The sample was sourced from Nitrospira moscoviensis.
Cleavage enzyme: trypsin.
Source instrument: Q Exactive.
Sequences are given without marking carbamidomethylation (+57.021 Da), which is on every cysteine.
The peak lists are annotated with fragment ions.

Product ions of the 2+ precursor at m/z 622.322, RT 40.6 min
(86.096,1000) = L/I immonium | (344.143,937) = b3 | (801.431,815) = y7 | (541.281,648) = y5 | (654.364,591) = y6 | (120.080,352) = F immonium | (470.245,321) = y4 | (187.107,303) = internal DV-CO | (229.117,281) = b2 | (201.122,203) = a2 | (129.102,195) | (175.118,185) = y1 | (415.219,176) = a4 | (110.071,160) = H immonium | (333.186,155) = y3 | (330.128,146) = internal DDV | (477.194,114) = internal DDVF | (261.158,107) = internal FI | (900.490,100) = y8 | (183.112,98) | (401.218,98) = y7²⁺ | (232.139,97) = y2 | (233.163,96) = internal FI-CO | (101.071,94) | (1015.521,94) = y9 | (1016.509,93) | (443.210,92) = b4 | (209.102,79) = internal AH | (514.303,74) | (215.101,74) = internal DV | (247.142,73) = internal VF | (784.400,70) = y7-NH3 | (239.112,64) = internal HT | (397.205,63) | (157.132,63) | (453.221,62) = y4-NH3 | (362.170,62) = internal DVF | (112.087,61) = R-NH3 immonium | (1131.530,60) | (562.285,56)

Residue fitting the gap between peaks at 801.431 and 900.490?
A gap of 99.059 fits valine (V), residue mass 99.068.

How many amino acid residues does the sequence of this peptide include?
A total of 11 residues.

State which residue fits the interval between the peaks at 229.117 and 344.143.
Gap: 115.026 | Match: aspartate (D) | Residue mass: 115.027

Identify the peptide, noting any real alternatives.
#1 LDDVFIAHTGR (99%)

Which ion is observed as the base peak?
You are looking at L/I immonium at m/z 86.096, which corresponds to the immonium ion of leucine or isoleucine.

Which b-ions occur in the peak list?
b2, b3 and b4.